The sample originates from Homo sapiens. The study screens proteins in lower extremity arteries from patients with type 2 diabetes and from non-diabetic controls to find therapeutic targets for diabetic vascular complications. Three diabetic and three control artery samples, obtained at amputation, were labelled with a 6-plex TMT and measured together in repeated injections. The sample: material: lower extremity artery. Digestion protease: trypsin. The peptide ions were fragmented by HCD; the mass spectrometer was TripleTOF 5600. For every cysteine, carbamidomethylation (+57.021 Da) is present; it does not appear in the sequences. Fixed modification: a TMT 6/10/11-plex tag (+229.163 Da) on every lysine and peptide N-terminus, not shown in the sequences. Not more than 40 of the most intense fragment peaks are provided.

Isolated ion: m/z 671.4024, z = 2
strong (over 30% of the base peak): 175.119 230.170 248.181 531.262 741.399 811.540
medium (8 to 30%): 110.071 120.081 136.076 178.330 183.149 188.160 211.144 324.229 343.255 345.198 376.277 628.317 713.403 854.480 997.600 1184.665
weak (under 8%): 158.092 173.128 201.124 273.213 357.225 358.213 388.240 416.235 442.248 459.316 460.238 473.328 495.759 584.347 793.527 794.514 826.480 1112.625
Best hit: DADPILISLR
ID confidence: 99%
Close rivals: n/a
PTMs: only the fixed ones
Formula: C57[13C]4H105N14[15N]O18
Explained intensity: 67%
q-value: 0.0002
Protein: Coronin-1B (CORO1B, Q9BR76)
Protein's organism: Homo sapiens
Order taken from the database: I7-L9
Fragment annotation: 175.119 is y1, 811.540 is y7, 997.600 is y9, 345.198 is b1, 416.235 is b2, 531.262 is b3, 628.317 is b4, 741.399 is b5, 854.480 is b6, 158.092 is y1-NH3, 357.225 is y3-H2O, 358.213 is y3-NH3, 793.527 is y7-H2O, 794.514 is y7-NH3, 388.240 is a2, 713.403 is a5, 173.128 is IS-CO internal, 183.149 is PI-CO internal, 201.124 is IS internal, 211.144 is PI internal, 324.229 is PIL internal, 230.170 is whole tag